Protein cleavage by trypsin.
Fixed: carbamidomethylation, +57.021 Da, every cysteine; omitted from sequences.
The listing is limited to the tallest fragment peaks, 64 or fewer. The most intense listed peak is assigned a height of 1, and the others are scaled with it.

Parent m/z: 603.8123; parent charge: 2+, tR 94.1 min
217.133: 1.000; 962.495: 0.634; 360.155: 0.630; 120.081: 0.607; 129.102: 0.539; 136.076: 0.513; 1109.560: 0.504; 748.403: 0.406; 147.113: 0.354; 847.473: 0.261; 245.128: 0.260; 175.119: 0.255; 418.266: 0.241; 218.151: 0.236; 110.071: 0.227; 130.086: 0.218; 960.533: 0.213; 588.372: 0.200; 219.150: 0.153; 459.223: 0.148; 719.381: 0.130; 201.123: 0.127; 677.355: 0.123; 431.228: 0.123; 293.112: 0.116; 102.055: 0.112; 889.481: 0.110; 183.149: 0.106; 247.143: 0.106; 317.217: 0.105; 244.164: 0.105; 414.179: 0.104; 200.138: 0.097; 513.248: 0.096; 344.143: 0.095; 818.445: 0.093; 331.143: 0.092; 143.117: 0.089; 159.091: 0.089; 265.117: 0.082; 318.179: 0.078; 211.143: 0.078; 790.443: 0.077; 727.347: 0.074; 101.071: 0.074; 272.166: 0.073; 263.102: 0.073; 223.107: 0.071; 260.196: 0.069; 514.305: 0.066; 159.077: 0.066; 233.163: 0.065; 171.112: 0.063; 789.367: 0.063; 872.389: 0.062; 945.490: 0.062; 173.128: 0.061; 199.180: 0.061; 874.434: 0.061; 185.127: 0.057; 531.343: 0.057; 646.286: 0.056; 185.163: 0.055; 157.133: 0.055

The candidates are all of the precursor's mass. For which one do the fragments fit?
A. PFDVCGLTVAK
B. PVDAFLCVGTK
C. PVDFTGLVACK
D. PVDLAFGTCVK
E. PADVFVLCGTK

Choose A, PFDVCGLTVAK. Series b and y, matched ions: 14 for A, 3 for B, 4 for C, 2 for D and 3 for E.

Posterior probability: 99%
Interpreted peaks:
147.113: y1
218.151: y2
317.217: y3
418.266: y4
531.343: y5
588.372: y6
748.403: y7
847.473: y8
962.495: y9
1109.560: y10
245.128: b2
360.155: b3
459.223: b4
789.367: b7
129.102: y1-18
130.086: y1-17
200.138: y2-18
201.123: y2-17
872.389: b8-18
217.133: a2
431.228: a4
143.117: int. GL-28
171.112: int. GL
263.102: int. FD
331.143: int. CGL
120.081: F immonium